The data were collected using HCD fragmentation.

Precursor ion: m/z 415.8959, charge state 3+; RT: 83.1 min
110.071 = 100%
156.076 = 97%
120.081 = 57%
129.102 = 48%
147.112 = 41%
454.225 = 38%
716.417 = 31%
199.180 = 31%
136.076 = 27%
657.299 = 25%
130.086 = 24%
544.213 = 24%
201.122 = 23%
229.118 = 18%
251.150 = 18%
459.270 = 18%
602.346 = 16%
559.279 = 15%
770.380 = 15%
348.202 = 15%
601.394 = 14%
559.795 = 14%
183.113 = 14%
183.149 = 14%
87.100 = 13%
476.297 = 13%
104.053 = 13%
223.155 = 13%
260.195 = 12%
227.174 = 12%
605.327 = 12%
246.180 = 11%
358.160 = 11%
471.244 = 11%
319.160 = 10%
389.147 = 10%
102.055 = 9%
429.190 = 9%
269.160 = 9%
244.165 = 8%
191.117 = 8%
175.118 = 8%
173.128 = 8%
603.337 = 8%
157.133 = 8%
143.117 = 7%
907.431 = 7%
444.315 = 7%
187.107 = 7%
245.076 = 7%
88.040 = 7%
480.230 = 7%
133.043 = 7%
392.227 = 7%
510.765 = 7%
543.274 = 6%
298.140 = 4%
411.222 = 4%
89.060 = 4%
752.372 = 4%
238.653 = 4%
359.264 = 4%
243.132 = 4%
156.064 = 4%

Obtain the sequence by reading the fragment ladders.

Precursor m/z 415.8959, charge 3+, neutral mass 1244.666 Da.

The y series goes from the C-terminus, and its starting value is water plus a proton (19.018):
y1 156.076: +137.058 = H
y2 269.160: +113.084 = L/I
y3 429.190: +160.030 = C(+57.02)
y4 544.213: +115.023 = D
y5 657.299: +113.086 = L/I
y6 770.380: +113.081 = L/I
From the final y ion to the full peptide (MH+): 475.29 = a gap that this step does not resolve

What the steps support is <475.29>LLDC[Carbamidomethyl]LH; they leave the rest open. L = Leu or Ile.

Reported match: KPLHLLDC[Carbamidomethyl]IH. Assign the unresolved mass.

KPLH accounts for the 475.29 gap (calc. 475.291).
Calculated mass 1244.670 Da; observed 1244.666 Da.

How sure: 99%
Marked peaks:
110.071,H immonium
156.076,y1
454.225,y7 2+
657.299,y5
544.213,y4
251.150,y2-H2O
459.270,b4-NH3
770.380,y6
348.202,PLH internal
476.297,b4
389.147,LDC[Carbamidomethyl] internal
429.190,y3
269.160,y2
88.040,D immonium
133.043,C(cam) immonium
510.765,y8 2+
752.372,y6-H2O
238.653,b4 2+